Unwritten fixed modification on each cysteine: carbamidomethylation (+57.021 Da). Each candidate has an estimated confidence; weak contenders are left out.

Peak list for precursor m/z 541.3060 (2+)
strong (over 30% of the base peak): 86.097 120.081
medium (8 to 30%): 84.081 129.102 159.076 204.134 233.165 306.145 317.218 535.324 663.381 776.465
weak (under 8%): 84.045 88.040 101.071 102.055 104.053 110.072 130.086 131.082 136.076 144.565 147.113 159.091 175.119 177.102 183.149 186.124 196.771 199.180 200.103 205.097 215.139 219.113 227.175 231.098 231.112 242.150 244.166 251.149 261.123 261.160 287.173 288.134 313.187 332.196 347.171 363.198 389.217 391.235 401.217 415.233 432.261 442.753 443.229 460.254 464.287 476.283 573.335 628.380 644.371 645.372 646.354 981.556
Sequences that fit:
- TGFLQAFLGK, probability 0.99
Modifications: none
Calculated monoisotopic mass: 1080.5968 Da
Error: +0.6 ppm
Backbone bonds with an ion: 8 of 9
Order not fixed by the main ion series: T1-G2
Assigned peaks: 84.05 -> immonium Q-17; 84.08 -> immonium K-17; 86.10 -> immonium L/I; 101.07 -> immonium Q; 120.08 -> immonium F; 129.10 -> y1-18; 130.09 -> y1-17; 131.08 -> a2; 147.11 -> y1; 159.08 -> b2; 177.10 -> GF-28 internal; 186.12 -> y2-18; 200.10 -> QA internal; 204.13 -> y2; 205.10 -> GF internal; 219.11 -> AF internal; 233.17 -> FL-28 internal; 242.15 -> LQ internal; 261.16 -> FL internal; 288.13 -> b3-18; 306.15 -> b3; 313.19 -> LQA internal; 317.22 -> y3; 332.20 -> y6^2; 347.17 -> QAF internal; 389.22 -> FLQ internal; 401.22 -> b4-18; 460.25 -> FLQA internal; 464.29 -> y4; 535.32 -> y5; 646.35 -> y6-17; 663.38 -> y6; 776.47 -> y7

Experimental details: The sample derives from Dicentrarchus labrax. The sample: material: liver; time: 85 days of feeding. Digested with trypsin. The measurements were made on Q Exactive.